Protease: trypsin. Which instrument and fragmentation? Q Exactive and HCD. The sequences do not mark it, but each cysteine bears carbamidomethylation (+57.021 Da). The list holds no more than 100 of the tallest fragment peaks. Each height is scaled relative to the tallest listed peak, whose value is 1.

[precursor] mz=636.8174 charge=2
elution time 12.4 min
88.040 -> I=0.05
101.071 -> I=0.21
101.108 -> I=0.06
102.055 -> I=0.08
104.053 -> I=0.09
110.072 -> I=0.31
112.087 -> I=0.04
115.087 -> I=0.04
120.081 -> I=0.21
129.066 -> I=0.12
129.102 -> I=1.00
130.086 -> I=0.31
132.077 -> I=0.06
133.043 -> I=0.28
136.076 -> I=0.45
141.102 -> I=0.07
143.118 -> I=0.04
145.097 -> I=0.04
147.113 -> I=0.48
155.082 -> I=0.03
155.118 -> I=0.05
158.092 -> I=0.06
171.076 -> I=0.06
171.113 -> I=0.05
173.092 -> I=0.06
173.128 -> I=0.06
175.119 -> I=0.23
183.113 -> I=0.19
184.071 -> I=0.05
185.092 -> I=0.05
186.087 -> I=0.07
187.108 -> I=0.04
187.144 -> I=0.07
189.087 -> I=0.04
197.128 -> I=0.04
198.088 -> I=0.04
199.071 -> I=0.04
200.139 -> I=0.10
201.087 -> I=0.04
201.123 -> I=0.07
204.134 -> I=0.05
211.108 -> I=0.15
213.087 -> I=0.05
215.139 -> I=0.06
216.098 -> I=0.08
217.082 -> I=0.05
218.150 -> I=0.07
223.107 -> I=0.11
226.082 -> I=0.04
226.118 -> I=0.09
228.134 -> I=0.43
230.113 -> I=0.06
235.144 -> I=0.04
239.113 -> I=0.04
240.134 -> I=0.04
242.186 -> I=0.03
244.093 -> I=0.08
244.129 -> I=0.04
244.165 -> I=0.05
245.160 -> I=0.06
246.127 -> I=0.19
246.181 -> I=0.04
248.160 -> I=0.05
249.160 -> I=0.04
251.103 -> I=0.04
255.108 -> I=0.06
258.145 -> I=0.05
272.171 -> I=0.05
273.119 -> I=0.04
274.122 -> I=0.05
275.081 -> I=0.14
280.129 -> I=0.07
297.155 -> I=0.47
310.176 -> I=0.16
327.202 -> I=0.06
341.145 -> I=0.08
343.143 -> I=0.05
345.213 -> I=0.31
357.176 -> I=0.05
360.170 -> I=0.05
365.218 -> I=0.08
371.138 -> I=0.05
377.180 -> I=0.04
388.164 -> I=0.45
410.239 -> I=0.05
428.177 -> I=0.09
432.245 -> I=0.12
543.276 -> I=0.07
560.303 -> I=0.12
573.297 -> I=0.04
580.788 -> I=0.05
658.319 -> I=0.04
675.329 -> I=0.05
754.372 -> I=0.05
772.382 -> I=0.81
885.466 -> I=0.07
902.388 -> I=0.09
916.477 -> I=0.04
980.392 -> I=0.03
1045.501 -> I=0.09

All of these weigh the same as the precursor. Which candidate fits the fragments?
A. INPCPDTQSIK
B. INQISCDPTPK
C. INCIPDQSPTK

INCIPDQSPTK (C). Matching b and y ions: 3 for A, 5 for B and 11 for C.

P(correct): 99%
Identified fragments: [(147.113, "y1"), (248.160, "y2"), (345.213, "y3"), (432.245, "y4"), (560.303, "y5"), (675.329, "y6"), (772.382, "y7"), (885.466, "y8"), (1045.501, "y9"), (228.134, "b2"), (388.164, "b3"), (129.102, "y1-18"), (130.086, "y1-17"), (327.202, "y3-18"), (543.276, "y5-17"), (754.372, "y7-18"), (211.108, "b2-17"), (371.138, "b3-17"), (200.139, "a2"), (360.170, "a3"), (341.145, "int. PDQ"), (428.177, "int. PDQS"), (88.040, "imm. D"), (101.071, "imm. Q"), (101.108, "imm. K"), (133.043, "imm. C(cam)")]